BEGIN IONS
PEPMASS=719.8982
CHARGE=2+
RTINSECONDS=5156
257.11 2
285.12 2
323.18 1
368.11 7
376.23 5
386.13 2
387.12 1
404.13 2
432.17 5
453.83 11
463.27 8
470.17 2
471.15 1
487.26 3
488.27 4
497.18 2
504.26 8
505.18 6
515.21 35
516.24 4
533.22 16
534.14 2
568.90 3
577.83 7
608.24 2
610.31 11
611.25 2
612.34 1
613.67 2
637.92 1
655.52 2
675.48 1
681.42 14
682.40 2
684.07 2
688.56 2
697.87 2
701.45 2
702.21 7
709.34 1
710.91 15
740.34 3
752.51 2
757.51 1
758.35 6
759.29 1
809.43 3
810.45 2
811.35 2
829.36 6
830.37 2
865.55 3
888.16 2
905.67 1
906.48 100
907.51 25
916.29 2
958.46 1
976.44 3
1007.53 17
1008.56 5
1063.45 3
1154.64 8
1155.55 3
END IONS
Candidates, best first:
- AGGVFTPGAAFSK[+229.1629] (99%)
Elemental formula: C64[13C]4H104N15[15N]O18; Mass error: -0.0 ppm; Explained intensity: 82%; Backbone bonds with an ion: 9 of 12; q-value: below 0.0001; Protein's organism: Homo sapiens; Order not fixed by the main ion series: A1-V4
Peak assignments: 376.23: y1; 463.27: y2; 610.31: y3; 681.42: y4; 752.51: y5; 809.43: y6; 906.48: y7; 453.83: y7++; 1007.53: y8; 504.26: y8++; 1154.64: y9; 577.83: y9++; 432.17: b5; 533.22: b6; 758.35: b9; 829.36: b10; 976.44: b11; 1063.45: b12; 515.21: b6-H2O; 740.34: b9-H2O; 811.35: b10-H2O; 257.11: a4; 404.13: a5; 710.91: precursor-H2O++; 534.14: b6 iso1; 611.25: y3 iso1; 682.40: y4 iso1; 759.29: b9 iso1; 810.45: y6 iso1; 830.37: b10 iso1; 907.51: y7 iso1; 1008.56: y8 iso1; 1155.55: y9 iso1

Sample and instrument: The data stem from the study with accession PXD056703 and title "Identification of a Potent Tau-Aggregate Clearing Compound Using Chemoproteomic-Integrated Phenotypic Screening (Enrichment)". Sample: Homo sapiens. The digest was prepared with trypsin. Instrument: Orbitrap Fusion Lumos (fragmentation by CID). MS2 resolution: low (0.5 m/z tolerance).